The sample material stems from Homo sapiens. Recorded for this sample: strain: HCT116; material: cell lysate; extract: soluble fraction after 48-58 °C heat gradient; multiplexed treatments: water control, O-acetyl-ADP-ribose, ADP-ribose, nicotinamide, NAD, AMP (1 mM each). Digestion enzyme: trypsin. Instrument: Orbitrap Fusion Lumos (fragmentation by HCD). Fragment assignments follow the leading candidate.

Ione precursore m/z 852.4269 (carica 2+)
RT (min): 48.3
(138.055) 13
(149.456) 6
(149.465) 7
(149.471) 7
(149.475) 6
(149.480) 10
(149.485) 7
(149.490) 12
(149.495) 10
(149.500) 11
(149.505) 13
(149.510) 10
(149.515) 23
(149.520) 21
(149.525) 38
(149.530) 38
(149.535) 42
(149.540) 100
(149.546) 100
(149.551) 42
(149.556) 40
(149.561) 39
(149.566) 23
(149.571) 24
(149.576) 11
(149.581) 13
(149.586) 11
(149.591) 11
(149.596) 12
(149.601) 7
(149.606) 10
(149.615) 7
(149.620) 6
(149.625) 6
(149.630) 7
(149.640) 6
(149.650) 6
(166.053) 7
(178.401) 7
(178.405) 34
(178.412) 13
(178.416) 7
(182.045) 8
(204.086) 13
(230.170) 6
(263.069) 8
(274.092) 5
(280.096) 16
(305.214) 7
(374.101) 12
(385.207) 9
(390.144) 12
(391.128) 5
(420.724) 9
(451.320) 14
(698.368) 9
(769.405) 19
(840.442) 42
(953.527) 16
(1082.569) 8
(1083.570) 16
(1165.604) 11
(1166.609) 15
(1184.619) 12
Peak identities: 166.05 -> y1 | 280.10 -> y2 | 698.37 -> b3 | 769.41 -> b4 | 840.44 -> b5 | 953.53 -> b6 | 1082.57 -> b7 | 263.07 -> y2-NH3 | 390.14 -> y3-H2O | 391.13 -> y3-NH3 | 1165.60 -> b8-H2O | 305.21 -> tag ion | 1166.61 -> b8-H2O iso1
Proposed peptide: [TMTpro]-TYEAALETIQNM[Oxidation] (90%)
Mods: a TMTpro tag on the N-terminus and oxidation on M12; Molecular formula: C67[13C]7H119N15[15N]2O26S; Calculated mass: 1702.8408 Da; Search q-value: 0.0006; Source protein: 26S proteasome non-ATPase regulatory subunit 11 (PSMD11, O00231); Residues: 396-407; Precursor neutral mass: 1702.839 Da; Termini: one end was not made by the enzyme; Order not fixed by the main ion series: T1-E3, T8-Q10